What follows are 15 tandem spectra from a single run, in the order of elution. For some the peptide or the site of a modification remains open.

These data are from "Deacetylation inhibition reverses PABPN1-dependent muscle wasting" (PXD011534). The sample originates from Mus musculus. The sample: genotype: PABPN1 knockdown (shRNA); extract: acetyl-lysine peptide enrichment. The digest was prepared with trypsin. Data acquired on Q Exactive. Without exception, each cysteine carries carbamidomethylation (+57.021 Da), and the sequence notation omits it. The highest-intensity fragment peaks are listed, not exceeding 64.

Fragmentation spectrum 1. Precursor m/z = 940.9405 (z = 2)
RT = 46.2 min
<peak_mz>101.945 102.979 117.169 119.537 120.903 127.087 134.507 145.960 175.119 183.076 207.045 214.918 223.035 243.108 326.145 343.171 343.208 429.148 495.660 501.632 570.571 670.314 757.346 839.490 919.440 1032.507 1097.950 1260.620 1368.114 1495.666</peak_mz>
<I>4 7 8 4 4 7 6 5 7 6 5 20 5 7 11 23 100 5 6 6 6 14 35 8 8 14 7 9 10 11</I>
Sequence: NGK[Acetyl]YDLDFKSPDDPAR isolated at M+1
Assignment confidence: 0.70
Lower-ranked matches: N[Deamidated]GK[Acetyl]YDLDFKSPDDPAR (prob. 0.15)
The 1 Da shift has two readings: isotope or deamidation.
Fragment ions for the first candidate: 175.119 y1 +R, 343.208 y3 +PA, 670.314 y6 +PDD, 757.346 y7 +S, 1032.507 y9 +FK, 1260.620 y11 +LD

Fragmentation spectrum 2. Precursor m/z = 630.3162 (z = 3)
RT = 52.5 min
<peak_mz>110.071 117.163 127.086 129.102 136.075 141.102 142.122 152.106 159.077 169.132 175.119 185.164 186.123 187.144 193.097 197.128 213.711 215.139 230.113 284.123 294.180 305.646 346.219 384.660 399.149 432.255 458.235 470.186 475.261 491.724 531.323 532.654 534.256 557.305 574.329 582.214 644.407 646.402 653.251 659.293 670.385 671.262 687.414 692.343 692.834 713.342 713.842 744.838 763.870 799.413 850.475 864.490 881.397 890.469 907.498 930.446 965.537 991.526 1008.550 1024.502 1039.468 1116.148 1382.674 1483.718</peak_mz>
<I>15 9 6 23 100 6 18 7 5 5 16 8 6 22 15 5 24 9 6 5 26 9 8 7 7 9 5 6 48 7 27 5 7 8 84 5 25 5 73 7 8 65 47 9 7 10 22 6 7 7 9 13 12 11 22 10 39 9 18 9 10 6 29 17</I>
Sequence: APADDGGSPITGYLVEK[Carbamyl]R
Assignment confidence: 0.90
Fragment ions: 175.119 y1 +R, 346.219 y2 +K[Carbamyl], 475.261 y3 +E, 574.329 y4 +V, 687.414 y5 +L, 850.475 y6 +Y, 907.498 y7 +G, 1008.550 y8 +T, 470.186 b5, 671.262 b8 +GGS, 881.397 b10 +PI, 1039.468 b12 +TG, 458.235 y3-NH3, 557.305 y4-NH3, 670.385 y5-NH3, 890.469 y7-NH3, 991.526 y8-NH3, 653.251 b8-H2O, 141.102 a2, 159.077 internal TG, 187.144 internal IT-CO, 197.128 internal IT-H2O, 215.139 internal IT, 284.123 internal PAD, 399.149 internal PADD, 136.075 Y immonium

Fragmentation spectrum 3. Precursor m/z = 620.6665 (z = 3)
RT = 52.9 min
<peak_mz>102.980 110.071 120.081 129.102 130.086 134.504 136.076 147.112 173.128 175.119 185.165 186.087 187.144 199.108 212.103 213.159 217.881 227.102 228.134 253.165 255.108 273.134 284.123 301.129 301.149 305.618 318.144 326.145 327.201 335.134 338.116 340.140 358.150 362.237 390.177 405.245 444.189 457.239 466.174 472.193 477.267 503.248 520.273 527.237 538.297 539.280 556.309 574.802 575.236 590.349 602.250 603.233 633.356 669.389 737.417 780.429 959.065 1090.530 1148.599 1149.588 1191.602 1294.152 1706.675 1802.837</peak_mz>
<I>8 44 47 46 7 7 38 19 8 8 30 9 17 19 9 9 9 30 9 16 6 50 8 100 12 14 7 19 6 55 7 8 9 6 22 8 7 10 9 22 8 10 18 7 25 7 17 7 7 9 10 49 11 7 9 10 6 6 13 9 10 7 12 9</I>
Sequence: VLNASAIPEGQFIDSK[Carbamyl]K
Assignment confidence: 0.90
Fragment ions: 147.112 y1 +K, 405.245 y3 +SK[Carbamyl], 520.273 y4 +D, 633.356 y5 +I, 780.429 y6 +F, 1191.602 y10, 213.159 b2 +VL, 327.201 b3 +N, 556.309 b6 +ASA, 669.389 b7 +I, 129.102 y1-H2O, 130.086 y1-NH3, 503.248 y4-NH3, 538.297 b6-H2O, 539.280 b6-NH3, 185.165 a2, 284.123 internal PEG, 120.081 F immonium

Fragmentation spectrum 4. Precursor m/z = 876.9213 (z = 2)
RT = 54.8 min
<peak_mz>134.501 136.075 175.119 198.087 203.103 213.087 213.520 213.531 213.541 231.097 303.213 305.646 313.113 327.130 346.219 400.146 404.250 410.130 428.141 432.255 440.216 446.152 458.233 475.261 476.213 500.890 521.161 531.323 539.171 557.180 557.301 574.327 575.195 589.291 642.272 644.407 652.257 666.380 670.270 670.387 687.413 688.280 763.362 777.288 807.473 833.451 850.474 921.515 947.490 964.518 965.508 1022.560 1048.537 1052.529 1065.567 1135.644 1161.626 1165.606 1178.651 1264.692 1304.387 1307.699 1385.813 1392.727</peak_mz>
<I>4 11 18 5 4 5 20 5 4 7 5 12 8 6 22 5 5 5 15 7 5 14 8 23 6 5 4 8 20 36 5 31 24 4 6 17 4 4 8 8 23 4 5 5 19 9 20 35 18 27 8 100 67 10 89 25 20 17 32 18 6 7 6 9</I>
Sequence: DDGGTEITNYIVEK[Carbamyl]R
Assignment confidence: 0.90
Fragment ions: 175.119 y1 +R, 346.219 y2 +K[Carbamyl], 475.261 y3 +E, 574.327 y4 +V, 687.413 y5 +I, 850.474 y6 +Y, 964.518 y7 +N, 1065.567 y8 +T, 1178.651 y9 +I, 1307.699 y10 +E, 446.152 b5, 575.195 b6 +E, 688.280 b7 +I, 458.233 y3-NH3, 557.301 y4-NH3, 670.387 y5-NH3, 833.451 y6-NH3, 947.490 y7-NH3, 1048.537 y8-NH3, 1161.626 y9-NH3, 428.141 b5-H2O, 557.180 b6-H2O, 670.270 b7-H2O, 203.103 internal TE-CO, 213.087 internal TE-H2O, 231.097 internal TE, 136.075 Y immonium

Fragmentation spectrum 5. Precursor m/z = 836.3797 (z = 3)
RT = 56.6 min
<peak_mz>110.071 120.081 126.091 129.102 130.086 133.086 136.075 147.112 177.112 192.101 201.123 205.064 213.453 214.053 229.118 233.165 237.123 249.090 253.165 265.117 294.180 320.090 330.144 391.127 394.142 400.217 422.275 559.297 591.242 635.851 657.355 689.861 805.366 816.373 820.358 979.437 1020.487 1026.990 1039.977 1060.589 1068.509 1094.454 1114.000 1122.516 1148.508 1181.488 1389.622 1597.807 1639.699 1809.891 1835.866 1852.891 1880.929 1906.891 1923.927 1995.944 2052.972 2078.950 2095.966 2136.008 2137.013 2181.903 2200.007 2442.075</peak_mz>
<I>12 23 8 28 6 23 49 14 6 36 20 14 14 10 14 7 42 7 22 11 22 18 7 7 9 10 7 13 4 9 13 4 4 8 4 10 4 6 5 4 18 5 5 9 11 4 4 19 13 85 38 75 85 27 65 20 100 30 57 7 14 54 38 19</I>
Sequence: no confident match

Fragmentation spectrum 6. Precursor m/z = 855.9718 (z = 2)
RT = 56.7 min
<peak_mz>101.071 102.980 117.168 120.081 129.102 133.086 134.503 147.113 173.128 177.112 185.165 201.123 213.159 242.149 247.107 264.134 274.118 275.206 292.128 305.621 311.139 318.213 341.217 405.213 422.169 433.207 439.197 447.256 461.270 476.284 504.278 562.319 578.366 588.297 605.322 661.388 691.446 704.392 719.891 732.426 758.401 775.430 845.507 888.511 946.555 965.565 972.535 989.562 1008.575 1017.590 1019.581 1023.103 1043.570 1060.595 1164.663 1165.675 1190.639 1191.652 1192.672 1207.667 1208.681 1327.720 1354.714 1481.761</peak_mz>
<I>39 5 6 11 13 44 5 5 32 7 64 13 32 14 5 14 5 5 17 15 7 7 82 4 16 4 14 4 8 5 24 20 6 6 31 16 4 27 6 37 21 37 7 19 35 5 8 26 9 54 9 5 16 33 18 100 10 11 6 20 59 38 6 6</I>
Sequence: VIQYFATIAVTGEK[Carbamyl]K
Assignment confidence: 0.85
Fragment ions: 147.113 y1 +K, 318.213 y2 +K[Carbamyl], 447.256 y3 +E, 605.322 y5 +TG, 704.392 y6 +V, 775.430 y7 +A, 888.511 y8 +I, 989.562 y9 +T, 1060.595 y10 +A, 213.159 b2 +VI, 341.217 b3 +Q, 504.278 b4 +Y, 1207.667 b11, 129.102 y1-H2O, 588.297 y5-NH3, 758.401 y7-NH3, 972.535 y9-NH3, 1043.570 y10-NH3, 1481.761 y13-NH3, 1190.639 b11-NH3, 185.165 a2, 476.284 a4, 405.213 internal IQY, 439.197 internal QYF, 101.071 Q immonium, 120.081 F immonium, 1191.652 b11-NH3 13C

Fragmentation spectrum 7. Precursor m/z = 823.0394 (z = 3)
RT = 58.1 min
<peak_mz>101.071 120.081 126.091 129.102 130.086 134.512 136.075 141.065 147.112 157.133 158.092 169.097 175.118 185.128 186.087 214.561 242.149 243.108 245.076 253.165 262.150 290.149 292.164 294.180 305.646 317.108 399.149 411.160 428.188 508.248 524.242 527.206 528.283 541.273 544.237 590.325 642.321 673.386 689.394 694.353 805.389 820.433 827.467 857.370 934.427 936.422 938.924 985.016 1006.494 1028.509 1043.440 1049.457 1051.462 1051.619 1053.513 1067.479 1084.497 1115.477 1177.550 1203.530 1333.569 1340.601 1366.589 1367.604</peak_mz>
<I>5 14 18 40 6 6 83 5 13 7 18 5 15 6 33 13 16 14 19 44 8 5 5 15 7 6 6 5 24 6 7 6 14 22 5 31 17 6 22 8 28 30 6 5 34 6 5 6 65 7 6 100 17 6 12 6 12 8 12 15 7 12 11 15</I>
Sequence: NANQIQSDNVYK[Acetyl]DEYNSFFK isolated at M+1
Assignment confidence: 0.75
Lower-ranked matches: NANQIQSDN[Deamidated]VYK[Acetyl]DEYNSFFK (prob. 0.20)
The 1 Da shift has two readings: isotope or deamidation.
Fragment ions for the first candidate: 147.112 y1 +K, 294.180 y2 +F, 528.283 y4 +SF, 642.321 y5 +N, 805.389 y6 +Y, 934.427 y7 +E, 1049.457 y8 +D, 186.087 b2 +NA, 428.188 b4 +NQ, 541.273 b5 +I, 1084.497 b10, 129.102 y1-H2O, 130.086 y1-NH3, 411.160 b4-NH3, 524.242 b5-NH3, 1067.479 b10-NH3, 158.092 a2, 242.149 internal QI, 243.108 internal NQ, 245.076 internal DE, 317.108 internal SDN, 101.071 Q immonium, 120.081 F immonium, 126.091 K(ac)-NH3 immonium, 136.075 Y immonium

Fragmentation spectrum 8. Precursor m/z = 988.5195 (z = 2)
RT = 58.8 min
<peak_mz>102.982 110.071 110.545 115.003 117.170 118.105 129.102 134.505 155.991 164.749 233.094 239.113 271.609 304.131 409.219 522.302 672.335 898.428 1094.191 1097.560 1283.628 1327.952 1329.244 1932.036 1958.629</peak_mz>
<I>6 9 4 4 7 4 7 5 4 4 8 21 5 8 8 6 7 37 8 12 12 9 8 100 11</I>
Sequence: HTVALK[Acetyl]WAKPEYTGGFK isolated at M+1
Assignment confidence: 0.90
Fragment ions: 672.335 y6, 898.428 y8 +PE, 1097.560 y10 +AK, 1283.628 y11 +W, 239.113 b2 +HT, 409.219 b4 +VA, 522.302 b5 +L, 129.102 y1-H2O, 110.071 H immonium

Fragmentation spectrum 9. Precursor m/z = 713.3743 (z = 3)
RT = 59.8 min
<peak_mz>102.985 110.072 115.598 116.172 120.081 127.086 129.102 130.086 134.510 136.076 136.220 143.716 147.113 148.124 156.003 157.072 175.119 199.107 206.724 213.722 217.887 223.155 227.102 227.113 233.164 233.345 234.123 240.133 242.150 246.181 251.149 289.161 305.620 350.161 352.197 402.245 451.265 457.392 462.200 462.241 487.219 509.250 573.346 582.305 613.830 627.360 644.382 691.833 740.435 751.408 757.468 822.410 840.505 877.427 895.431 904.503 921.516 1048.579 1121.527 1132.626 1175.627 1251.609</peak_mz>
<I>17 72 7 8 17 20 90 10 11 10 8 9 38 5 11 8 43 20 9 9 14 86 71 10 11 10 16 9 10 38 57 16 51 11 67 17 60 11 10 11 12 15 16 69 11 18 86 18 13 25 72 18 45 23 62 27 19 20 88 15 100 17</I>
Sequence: TIHVMPDTPEIM[Oxidation]LAK[Carbamyl]LNR
Assignment confidence: 0.90
Fragment ions: 175.119 y1 +R, 289.161 y2 +N, 402.245 y3 +L, 573.346 y4 +K[Carbamyl], 644.382 y5 +A, 757.468 y6 +L, 904.503 y7 +M[Oxidation], 352.197 b3 +TIH, 451.265 b4 +V, 582.305 b5 +M, 895.431 b8 +PDT, 1121.527 b10 +PE, 627.360 y5-NH3, 740.435 y6-NH3, 840.505 y7-CH4SO, 613.830 y10-NH3 2+, 877.427 b8-H2O, 199.107 internal TP, 223.155 internal IH-CO, 227.102 internal PE, 251.149 internal IH, 487.219 internal PEIM[Oxidation], 110.072 H immonium

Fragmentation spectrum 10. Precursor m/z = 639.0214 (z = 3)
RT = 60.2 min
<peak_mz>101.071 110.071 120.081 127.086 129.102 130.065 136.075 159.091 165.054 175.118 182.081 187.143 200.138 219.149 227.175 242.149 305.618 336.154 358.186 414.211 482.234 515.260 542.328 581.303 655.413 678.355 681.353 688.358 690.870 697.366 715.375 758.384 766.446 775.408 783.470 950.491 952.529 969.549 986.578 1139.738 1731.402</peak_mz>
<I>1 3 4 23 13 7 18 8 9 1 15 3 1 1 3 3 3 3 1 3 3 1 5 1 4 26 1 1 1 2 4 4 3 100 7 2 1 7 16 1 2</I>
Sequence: KNSLVLQWK[Acetyl]PPVYSGR isolated at M+1
Assignment confidence: 0.99
Fragment ions: 175.118 y1 +R, 482.234 y4 +YSG, 581.303 y5 +V, 678.355 y6 +P, 775.408 y7 +P, 542.328 b5, 655.413 b6 +L, 783.470 b7 +Q, 969.549 b8 +W, 758.384 y7-NH3, 766.446 b7-NH3, 952.529 b8-NH3, 242.149 internal LQ, 101.071 Q immonium, 136.075 Y immonium, 159.091 W immonium

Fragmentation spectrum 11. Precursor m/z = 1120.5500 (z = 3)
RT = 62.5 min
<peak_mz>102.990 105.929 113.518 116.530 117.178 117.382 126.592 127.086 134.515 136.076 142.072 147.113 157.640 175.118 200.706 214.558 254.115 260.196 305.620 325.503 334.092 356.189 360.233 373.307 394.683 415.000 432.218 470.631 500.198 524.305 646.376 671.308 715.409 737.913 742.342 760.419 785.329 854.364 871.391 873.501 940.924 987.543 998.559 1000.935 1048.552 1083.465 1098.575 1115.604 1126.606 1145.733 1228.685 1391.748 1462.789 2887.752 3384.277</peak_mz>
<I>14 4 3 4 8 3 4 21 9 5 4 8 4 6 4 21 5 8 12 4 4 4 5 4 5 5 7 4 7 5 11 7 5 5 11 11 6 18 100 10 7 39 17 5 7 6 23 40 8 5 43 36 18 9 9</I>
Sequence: QREEQAEPDGTEVADK[Acetyl]AAYLQNLNSADLLK isolated at M+1
Assignment confidence: 0.90
Fragment ions: 147.113 y1 +K, 260.196 y2 +L, 646.376 y6, 760.419 y7 +N, 873.501 y8 +L, 987.543 y9 +N, 1115.604 y10 +Q, 1228.685 y11 +L, 1391.748 y12 +Y, 1462.789 y13 +A, 671.308 b5, 742.342 b6 +A, 871.391 b7 +E, 1083.465 b9 +PD, 1098.575 y10-NH3, 854.364 b7-NH3, 500.198 internal PDGTE, 136.076 Y immonium

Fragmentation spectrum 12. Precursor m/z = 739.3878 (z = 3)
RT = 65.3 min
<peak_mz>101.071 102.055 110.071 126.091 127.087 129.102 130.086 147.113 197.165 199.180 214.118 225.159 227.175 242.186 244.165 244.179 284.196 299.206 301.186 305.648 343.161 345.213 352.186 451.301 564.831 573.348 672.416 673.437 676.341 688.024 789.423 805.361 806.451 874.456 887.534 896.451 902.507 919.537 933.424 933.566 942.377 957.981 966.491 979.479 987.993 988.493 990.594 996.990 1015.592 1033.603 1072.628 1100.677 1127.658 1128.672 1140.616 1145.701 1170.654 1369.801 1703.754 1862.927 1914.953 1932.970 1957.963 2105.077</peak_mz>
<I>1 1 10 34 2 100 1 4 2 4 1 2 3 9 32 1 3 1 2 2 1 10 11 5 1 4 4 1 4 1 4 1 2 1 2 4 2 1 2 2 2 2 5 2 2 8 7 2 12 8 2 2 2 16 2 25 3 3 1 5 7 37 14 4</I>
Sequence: unidentified

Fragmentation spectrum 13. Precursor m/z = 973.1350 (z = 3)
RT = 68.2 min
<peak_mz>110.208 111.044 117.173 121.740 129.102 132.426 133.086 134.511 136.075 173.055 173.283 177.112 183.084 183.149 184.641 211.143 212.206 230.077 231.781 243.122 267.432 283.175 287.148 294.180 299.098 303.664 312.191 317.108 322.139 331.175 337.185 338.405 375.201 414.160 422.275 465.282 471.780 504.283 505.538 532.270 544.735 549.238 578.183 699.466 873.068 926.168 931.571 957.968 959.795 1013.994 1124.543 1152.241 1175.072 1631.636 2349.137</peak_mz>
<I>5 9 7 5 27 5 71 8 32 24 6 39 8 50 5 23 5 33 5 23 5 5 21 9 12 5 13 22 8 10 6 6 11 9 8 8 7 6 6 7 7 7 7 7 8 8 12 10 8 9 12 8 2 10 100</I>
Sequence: DGGSPITGYLVEYQEEGDK[Acetyl]DWIKFK isolated at M+1
Assignment confidence: 0.85
Fragment ions: 294.180 y2 +FK, 422.275 y3 +K, 173.055 b2 +DG, 230.077 b3 +G, 317.108 b4 +S, 414.160 b5 +P, 129.102 y1-H2O, 299.098 b4-H2O, 136.075 Y immonium

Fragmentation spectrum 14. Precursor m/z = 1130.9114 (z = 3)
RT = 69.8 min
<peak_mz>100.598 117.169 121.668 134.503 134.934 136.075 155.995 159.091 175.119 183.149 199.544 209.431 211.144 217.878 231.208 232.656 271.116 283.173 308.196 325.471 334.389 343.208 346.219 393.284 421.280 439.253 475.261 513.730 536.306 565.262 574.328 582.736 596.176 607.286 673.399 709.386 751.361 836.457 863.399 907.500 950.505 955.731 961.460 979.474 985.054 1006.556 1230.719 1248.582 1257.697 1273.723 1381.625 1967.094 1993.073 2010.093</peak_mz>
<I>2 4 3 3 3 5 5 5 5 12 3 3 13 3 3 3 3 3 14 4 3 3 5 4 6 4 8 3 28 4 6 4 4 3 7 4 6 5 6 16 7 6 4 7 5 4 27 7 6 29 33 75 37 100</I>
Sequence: EVSKDSAYVTWDPPIIDGGSPIINYVVEK[Carbamyl]R
Assignment confidence: 0.40
Fragment ions: 175.119 y1 +R, 346.219 y2 +K[Carbamyl], 475.261 y3 +E, 574.328 y4 +V, 673.399 y5 +V, 836.457 y6 +Y, 950.505 y7 +N, 1273.723 y10 +PII, 709.386 y12 2+ +GS, 2010.093 y18, 979.474 b9, 1381.625 b12 +TWD, 1993.073 y18-NH3, 961.460 b9-H2O, 1248.582 b11-H2O, 183.149 internal PI-CO, 211.144 internal PI, 308.196 internal PPI, 421.280 internal PPII, 439.253 internal PIID, 536.306 internal PPIID, 136.075 Y immonium, 159.091 W immonium

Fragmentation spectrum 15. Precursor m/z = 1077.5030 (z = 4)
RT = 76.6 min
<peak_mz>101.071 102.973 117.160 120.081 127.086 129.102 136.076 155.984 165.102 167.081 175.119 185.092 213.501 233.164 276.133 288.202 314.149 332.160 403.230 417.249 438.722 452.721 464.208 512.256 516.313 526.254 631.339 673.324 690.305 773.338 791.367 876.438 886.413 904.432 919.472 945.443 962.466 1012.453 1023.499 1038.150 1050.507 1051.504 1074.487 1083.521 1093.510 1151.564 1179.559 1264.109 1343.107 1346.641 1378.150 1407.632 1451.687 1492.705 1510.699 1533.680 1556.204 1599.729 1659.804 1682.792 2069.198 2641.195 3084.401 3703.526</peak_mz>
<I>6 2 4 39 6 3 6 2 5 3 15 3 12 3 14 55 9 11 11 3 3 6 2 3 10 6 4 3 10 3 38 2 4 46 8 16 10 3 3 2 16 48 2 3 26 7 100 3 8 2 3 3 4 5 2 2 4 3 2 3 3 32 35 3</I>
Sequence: FRCPETLFQPSFIGMESAGIHETTYNSIMK[Acetyl]CDIDIR isolated at M+1
Assignment confidence: 0.60
Lower-ranked matches: FRCPETLFQPSFIGMESAGIHETTYN[Deamidated]SIMK[Acetyl]CDIDIR (prob. 0.25)
The 1 Da shift has two readings: isotope or deamidation.
Fragment ions for the first candidate: 175.119 y1 +R, 288.202 y2 +I, 403.230 y3 +D, 516.313 y4 +I, 631.339 y5 +D, 791.367 y6 +C, 886.413 y14 2+, 464.208 b3 +FRC, 690.305 b5 +PE, 904.432 b7 +TL, 452.721 b7 2+, 1051.504 b8 +F, 526.254 b8 2+, 1179.559 b9 +Q, 1510.699 b12 +PSF, 773.338 b6-H2O, 673.324 b11-H2O 2+, 1492.705 b12-H2O, 3084.401 b27-NH3, 876.438 a7, 1023.499 a8, 1151.564 a9, 167.081 internal PS-H2O, 185.092 internal PS, 276.133 internal FQ, 314.149 internal PSF-H2O, 332.160 internal PSF, 101.071 Q immonium, 120.081 F immonium, 136.076 Y immonium